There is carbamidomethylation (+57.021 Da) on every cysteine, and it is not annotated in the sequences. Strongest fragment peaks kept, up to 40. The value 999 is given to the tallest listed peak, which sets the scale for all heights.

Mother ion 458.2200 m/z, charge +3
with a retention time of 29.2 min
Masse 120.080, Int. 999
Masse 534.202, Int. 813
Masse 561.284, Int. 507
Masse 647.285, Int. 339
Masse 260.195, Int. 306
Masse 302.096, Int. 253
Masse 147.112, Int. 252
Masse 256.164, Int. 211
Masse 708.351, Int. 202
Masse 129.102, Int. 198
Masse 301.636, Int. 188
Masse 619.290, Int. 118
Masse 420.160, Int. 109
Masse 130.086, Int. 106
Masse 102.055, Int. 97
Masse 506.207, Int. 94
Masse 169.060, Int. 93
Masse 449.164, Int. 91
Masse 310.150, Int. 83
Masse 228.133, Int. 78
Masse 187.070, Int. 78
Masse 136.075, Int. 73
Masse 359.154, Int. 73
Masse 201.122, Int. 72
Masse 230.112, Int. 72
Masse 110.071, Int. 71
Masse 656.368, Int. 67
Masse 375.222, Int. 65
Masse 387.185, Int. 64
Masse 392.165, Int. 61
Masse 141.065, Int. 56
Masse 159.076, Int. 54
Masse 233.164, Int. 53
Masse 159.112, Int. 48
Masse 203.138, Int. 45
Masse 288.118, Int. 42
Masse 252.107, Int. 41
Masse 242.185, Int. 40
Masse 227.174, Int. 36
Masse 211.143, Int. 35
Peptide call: EGGGHNIFGEDIK
Probability correct: 99%
Other candidates: n/a
Mods: none
Theoretical neutral mass: 1371.6419 Da
Backbone bonds with an ion: 6 of 12
Protein match: Glutathione synthetase (LOC116300109, A0A6P8IDZ1)
Position in protein: 390-402
Order not shown by the fragments: E1-G2, G3-I7, G9-E10
Matched peaks: 102.055 [a1] | 110.071 [imm(H)] | 120.080 [imm(F)] | 129.102 [y1-H2O] | 130.086 [y1-NH3] | 147.112 [y1] | 159.076 [a2] | 169.060 [b2-H2O] | 187.070 [b2] | 228.133 [int. NI] | 242.185 [y2-H2O] | 252.107 [int. HN] | 260.195 [y2] | 302.096 [int. GED] | 375.222 [y3] | 420.160 [b5-H2O] | 449.164 [int. FGED] | 534.202 [b6-H2O] | 561.284 [y5] | 647.285 [b7-H2O] | 708.351 [y6]

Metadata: Species: Actinia fragacea. Sample conditions: extract: SDT buffer protein extract, trypsin digest. The digest was prepared with trypsin. Fragmentation: HCD; instrument: Q Exactive HF.